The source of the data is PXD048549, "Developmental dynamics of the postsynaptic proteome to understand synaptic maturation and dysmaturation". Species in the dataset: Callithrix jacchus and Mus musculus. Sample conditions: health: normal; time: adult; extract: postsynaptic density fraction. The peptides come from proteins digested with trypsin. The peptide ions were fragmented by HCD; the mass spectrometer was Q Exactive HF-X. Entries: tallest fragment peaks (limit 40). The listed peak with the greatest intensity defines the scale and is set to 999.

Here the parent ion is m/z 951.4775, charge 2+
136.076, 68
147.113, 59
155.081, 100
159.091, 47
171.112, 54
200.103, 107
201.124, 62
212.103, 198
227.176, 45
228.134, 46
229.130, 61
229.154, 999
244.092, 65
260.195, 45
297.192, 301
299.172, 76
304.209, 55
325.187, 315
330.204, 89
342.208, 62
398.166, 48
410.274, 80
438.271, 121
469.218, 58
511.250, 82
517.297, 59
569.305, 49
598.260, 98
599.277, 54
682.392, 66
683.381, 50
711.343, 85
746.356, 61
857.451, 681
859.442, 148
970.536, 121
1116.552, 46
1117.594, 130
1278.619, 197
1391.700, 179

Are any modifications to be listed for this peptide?
Yes. Modification entry: carboxymethylation on C8.

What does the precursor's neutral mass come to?
1900.940 Da, i.e. (m/z − 1.00728) × 2.

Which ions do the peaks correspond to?
mz,ion
147.113,y1
260.195,y2
517.297,y4
857.451,y7
970.536,y8
1117.594,y9
1278.619,y10
1391.700,y11
398.166,b5
511.250,b6
212.103,int. PGG
228.134,int. GGI
325.187,int. PGGI
438.271,int. PGGIL
469.218,int. PGWQ
598.260,int. PGWQE
711.343,int. PGWQEI
159.091,imm W

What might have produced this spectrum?
* GEPGGILC[+58.0055]FLPGWQEIK, probability 99%